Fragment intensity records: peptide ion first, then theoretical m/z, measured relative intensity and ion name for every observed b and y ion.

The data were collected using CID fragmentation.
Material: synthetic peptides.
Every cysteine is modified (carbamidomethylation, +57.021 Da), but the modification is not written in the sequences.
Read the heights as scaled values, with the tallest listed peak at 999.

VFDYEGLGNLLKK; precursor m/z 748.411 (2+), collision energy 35
m/z 842.546, intensità 999 <y8>
m/z 567.830, intensità 679 <y10++>
m/z 698.877, intensità 589 <y12++>
m/z 672.440, intensità 569 <y6>
m/z 625.343, intensità 559 <y11++>
m/z 971.588, intensità 509 <y9>
m/z 1249.679, intensità 450 <y11>
m/z 1134.652, intensità 290 <y10>
m/z 362.171, intensità 270 <b3>
m/z 785.524, intensità 140 <y7>
m/z 824.383, intensità 140 <b7>
m/z 1108.531, intensità 140 <b10>
m/z 1221.615, intensità 130 <b11>
m/z 654.277, intensità 120 <b5>
m/z 615.419, intensità 100 <y5>
m/z 501.376, intensità 70 <y4>
m/z 247.144, intensità 60 <b2>
m/z 275.208, intensità 60 <y2>
m/z 388.292, intensità 50 <y3>
m/z 711.298, intensità 50 <b6>
m/z 1349.710, intensità 50 <b12>
m/z 525.234, intensità 30 <b4>
m/z 881.404, intensità 30 <b8>
m/z 995.447, intensità 30 <b9>
m/z 421.777, intensità 20 <y8++>
m/z 486.298, intensità 20 <y9++>
m/z 675.359, intensità 20 <b12++>
m/z 1396.747, intensità 20 <y12>

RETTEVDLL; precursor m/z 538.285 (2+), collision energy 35
m/z 472.738, intensità 999 <b8++>
m/z 831.384, intensità 380 <b7>
m/z 416.196, intensità 200 <b7++>
m/z 944.468, intensità 200 <b8>
m/z 716.357, intensità 150 <b6>
m/z 245.186, intensità 90 <y2>
m/z 459.281, intensità 80 <y4>
m/z 617.289, intensità 80 <b5>
m/z 360.213, intensità 50 <y3>
m/z 488.246, intensità 40 <b4>
m/z 358.682, intensità 20 <b6++>
m/z 588.324, intensità 20 <y5>

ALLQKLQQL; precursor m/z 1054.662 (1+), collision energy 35
m/z 923.567, intensità 999 <b8>
m/z 667.450, intensità 759 <b6>
m/z 795.509, intensità 659 <b7>
m/z 629.398, intensità 230 <y5>
m/z 554.366, intensità 200 <b5>
m/z 870.541, intensità 160 <y7>
m/z 426.271, intensità 120 <b4>
m/z 757.457, intensità 100 <y6>

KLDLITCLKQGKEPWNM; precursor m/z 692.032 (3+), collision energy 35
m/z 973.497, intensità 999 <y16++>
m/z 916.955, intensità 709 <y15++>
m/z 905.998, intensità 380 <b15++>
m/z 859.442, intensità 300 <y14++>
m/z 963.019, intensità 300 <b16++>
m/z 861.392, intensità 270 <y7>
m/z 547.233, intensità 260 <y4>
m/z 746.358, intensità 240 <y12++>
m/z 957.544, intensità 230 <b8>
m/z 802.900, intensità 200 <y13++>
m/z 764.432, intensità 190 <b13++>
m/z 607.352, intensità 170 <b10++>
m/z 583.381, intensità 130 <b5>
m/z 676.276, intensità 130 <y5>
m/z 989.451, intensità 130 <y8>
m/z 543.323, intensità 120 <b9++>
m/z 635.863, intensità 120 <b11++>
m/z 844.460, intensità 120 <b7>
m/z 1085.639, intensità 120 <b9>
m/z 804.371, intensità 110 <y6>
m/z 357.213, intensità 90 <b3>
m/z 684.429, intensità 80 <b6>
m/z 495.229, intensità 60 <y8++>
m/z 559.277, intensità 60 <y9++>
m/z 615.819, intensità 50 <y10++>
m/z 812.958, intensità 50 <b14++>
m/z 242.186, intensità 40 <b2>
m/z 264.101, intensità 40 <y2>
m/z 342.718, intensità 40 <b6++>
m/z 470.297, intensità 40 <b4>
m/z 699.911, intensità 40 <b12++>
m/z 1117.546, intensità 40 <y9>
m/z 450.181, intensità 30 <y3>
m/z 402.689, intensità 20 <y6++>
m/z 479.276, intensità 20 <b8++>
m/z 1270.719, intensità 20 <b11>
m/z 1213.697, intensità 10 <b10>

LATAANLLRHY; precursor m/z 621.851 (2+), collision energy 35
m/z 655.377, intensità 999 <b7>
m/z 588.325, intensità 659 <y4>
m/z 475.241, intensità 310 <y3>
m/z 531.314, intensità 310 <b10++>
m/z 529.791, intensità 290 <y9++>
m/z 565.309, intensità 280 <y10++>
m/z 924.562, intensità 260 <b9>
m/z 886.489, intensità 140 <y7>
m/z 768.461, intensità 100 <b8>
m/z 815.452, intensità 100 <y6>
m/z 479.267, intensità 90 <y8++>
m/z 319.140, intensità 80 <y2>
m/z 462.785, intensità 60 <b9++>
m/z 185.128, intensità 50 <b2>
m/z 286.176, intensità 50 <b3>
m/z 701.409, intensità 50 <y5>
m/z 1058.574, intensità 40 <y9>
m/z 351.208, intensità 30 <y5++>
m/z 957.526, intensità 30 <y8>
m/z 357.213, intensità 20 <b4>
m/z 428.250, intensità 20 <b5>
m/z 443.748, intensità 20 <y7++>
m/z 1061.621, intensità 20 <b10>
m/z 1129.611, intensità 20 <y10>
m/z 408.230, intensità 10 <y6++>
m/z 542.293, intensità 10 <b6>

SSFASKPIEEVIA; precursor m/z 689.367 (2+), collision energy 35
m/z 588.301, intensità 999 <b11++>
m/z 644.843, intensità 579 <b12++>
m/z 645.851, intensità 519 <y12++>
m/z 1175.594, intensità 400 <b11>
m/z 608.304, intensità 130 <b6>
m/z 538.767, intensità 110 <b10++>
m/z 1076.526, intensità 100 <b10>
m/z 947.483, intensità 60 <b9>
m/z 770.429, intensità 50 <y7>
m/z 480.209, intensità 40 <b5>
m/z 203.139, intensità 20 <y2>
m/z 393.177, intensità 20 <b4>
m/z 602.335, intensità 20 <y11++>
m/z 818.441, intensità 20 <b8>
m/z 985.556, intensità 20 <y9>
m/z 431.250, intensità 10 <y4>
m/z 673.377, intensità 10 <y6>
m/z 898.524, intensità 10 <y8>

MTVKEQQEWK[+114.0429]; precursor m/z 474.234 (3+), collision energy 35
m/z 645.328, intensità 999 <y9++>
m/z 594.804, intensità 829 <y8++>
m/z 447.235, intensità 290 <y2>
m/z 261.156, intensità 220 <y1>
m/z 233.095, intensità 180 <b2>
m/z 423.213, intensità 100 <b7++>
m/z 545.270, intensità 100 <y7++>
m/z 580.774, intensità 100 <b9++>
m/z 487.734, intensità 90 <b8++>
m/z 460.259, intensità 50 <b4>
m/z 481.222, intensità 50 <y6++>
m/z 359.184, intensità 40 <b6++>
m/z 576.278, intensità 40 <y3>
m/z 589.301, intensità 40 <b5>
m/z 717.360, intensità 40 <b6>
m/z 974.461, intensità 30 <b8>
m/z 352.672, intensità 20 <y4++>
m/z 704.336, intensità 20 <y4>
m/z 845.419, intensità 20 <b7>
m/z 961.437, intensità 20 <y6>
m/z 224.121, intensità 10 <y2++>
m/z 332.164, intensità 10 <b3>
m/z 416.701, intensità 10 <y5++>

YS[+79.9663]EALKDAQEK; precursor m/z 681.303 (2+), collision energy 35
m/z 475.251, intensità 999 <y4>
m/z 516.272, intensità 949 <y9++>
m/z 590.278, intensità 579 <y5>
m/z 718.373, intensità 490 <y6>
m/z 887.355, intensità 250 <b7>
m/z 902.494, intensità 210 <y8>
m/z 599.771, intensità 140 <y10++>
m/z 1215.493, intensità 110 <b10>
m/z 772.328, intensità 80 <b6>
m/z 451.751, intensità 70 <y8++>
m/z 276.155, intensità 60 <y2>
m/z 331.069, intensità 60 <b2>
m/z 404.214, intensità 60 <y3>
m/z 644.233, intensità 60 <b5>
m/z 831.457, intensità 60 <y7>
m/z 958.392, intensità 50 <b8>
m/z 531.149, intensità 40 <b4>
m/z 1031.537, intensità 40 <y9>
m/z 1086.450, intensità 40 <b9>
m/z 444.181, intensità 30 <b7++>
m/z 416.232, intensità 20 <y7++>
m/z 460.112, intensità 20 <b3>
m/z 295.643, intensità 10 <y5++>

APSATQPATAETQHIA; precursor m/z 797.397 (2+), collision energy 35
m/z 1038.521, intensità 999 <y10>
m/z 752.873, intensità 869 <b15++>
m/z 696.331, intensità 659 <b14++>
m/z 556.273, intensità 260 <b6>
m/z 724.362, intensità 220 <b8>
m/z 769.384, intensità 120 <y7>
m/z 761.878, intensità 100 <y15++>
m/z 698.347, intensità 90 <y6>
m/z 870.432, intensità 90 <y8>
m/z 1166.580, intensità 80 <y11>
m/z 1254.596, intensità 80 <b13>
m/z 1267.628, intensità 80 <y12>
m/z 519.764, intensità 70 <y10++>
m/z 569.304, intensità 50 <y5>
m/z 1025.490, intensità 50 <b11>
m/z 428.214, intensità 40 <b5>
m/z 825.410, intensità 40 <b9>
m/z 896.447, intensità 40 <b10>
m/z 327.166, intensità 30 <b4>
m/z 340.198, intensità 30 <y3>
m/z 713.352, intensità 30 <y14++>
m/z 941.469, intensità 30 <y9>
m/z 1338.665, intensità 30 <y13>
m/z 1425.697, intensità 30 <y14>
m/z 256.129, intensità 20 <b3>
m/z 468.257, intensità 20 <y4>
m/z 653.325, intensità 20 <b7>
m/z 669.836, intensità 20 <y13++>
m/z 1126.537, intensità 20 <b12>
m/z 634.318, intensità 10 <y12++>

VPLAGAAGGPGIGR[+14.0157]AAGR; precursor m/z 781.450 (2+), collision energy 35
m/z 731.916, intensità 999 <y17++>
m/z 683.389, intensità 519 <y16++>
m/z 626.847, intensità 490 <y15++>
m/z 694.388, intensità 460 <b9>
m/z 374.215, intensità 370 <y4>
m/z 527.299, intensità 320 <y12++>
m/z 1387.781, intensità 300 <b17>
m/z 665.883, intensità 290 <b16++>
m/z 591.329, intensità 270 <y14++>
m/z 961.547, intensità 270 <b12>
m/z 714.437, intensità 260 <y7>
m/z 771.458, intensità 250 <y8>
m/z 982.554, intensità 240 <y11>
m/z 1188.685, intensità 240 <b14>
m/z 562.818, intensità 230 <y13++>
m/z 580.345, intensità 230 <b7>
m/z 509.308, intensità 220 <b6>
m/z 601.353, intensità 190 <y6>
m/z 381.250, intensità 180 <b4>
m/z 868.511, intensità 180 <y9>
m/z 1181.650, intensità 180 <y14>
m/z 637.367, intensità 150 <b8>
m/z 1053.591, intensità 150 <y12>
m/z 848.462, intensità 140 <b11>
m/z 438.271, intensità 130 <b5>
m/z 463.270, intensità 130 <y10++>
m/z 491.781, intensità 130 <y11++>
m/z 594.846, intensità 130 <b14++>
m/z 925.533, intensità 130 <y10>
m/z 310.213, intensità 120 <b3>
m/z 1252.687, intensità 110 <y15>
m/z 303.178, intensità 90 <y3>
m/z 1330.759, intensità 90 <b16>
m/z 1259.722, intensità 80 <b15>
m/z 434.759, intensità 70 <y9++>
m/z 630.365, intensità 70 <b15++>
m/z 1018.568, intensità 50 <b13>
m/z 1365.771, intensità 50 <y16>
m/z 1124.628, intensità 40 <y13>
m/z 232.140, intensità 30 <y2>
m/z 544.331, intensità 30 <y5>
m/z 791.441, intensità 20 <b10>